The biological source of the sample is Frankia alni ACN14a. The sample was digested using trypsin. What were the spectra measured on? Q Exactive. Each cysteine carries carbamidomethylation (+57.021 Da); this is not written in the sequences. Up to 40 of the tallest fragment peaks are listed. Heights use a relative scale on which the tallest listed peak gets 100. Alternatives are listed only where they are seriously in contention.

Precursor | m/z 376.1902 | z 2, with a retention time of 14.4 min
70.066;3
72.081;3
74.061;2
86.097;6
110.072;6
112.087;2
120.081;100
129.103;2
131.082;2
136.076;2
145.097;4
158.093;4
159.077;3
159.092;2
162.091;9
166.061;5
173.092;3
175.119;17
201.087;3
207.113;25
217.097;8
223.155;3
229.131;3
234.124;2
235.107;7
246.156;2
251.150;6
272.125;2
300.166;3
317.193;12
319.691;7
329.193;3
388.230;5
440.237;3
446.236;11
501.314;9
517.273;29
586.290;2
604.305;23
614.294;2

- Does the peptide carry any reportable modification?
  No modifications to list.

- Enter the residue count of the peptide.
  7 residues long.

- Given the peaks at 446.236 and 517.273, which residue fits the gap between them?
  A gap of 71.037 fits alanine (A), residue mass 71.037.

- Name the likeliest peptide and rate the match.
  FSAEAAR, firm, 99%

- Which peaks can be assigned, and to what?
  112.087: immonium R-NH3, 120.081: immonium F, 131.082: internal SA-CO, 158.093: y1-NH3, 159.077: internal SA, 173.092: internal AE-CO, 175.119: y1, 201.087: internal AE, 207.113: a2, 217.097: b2-H2O, 229.131: y2-NH3, 235.107: b2, 246.156: y2, 272.125: internal AEA, 300.166: y3-NH3, 317.193: y3, 446.236: y4, 517.273: y5, 586.290: y6-H2O, 604.305: y6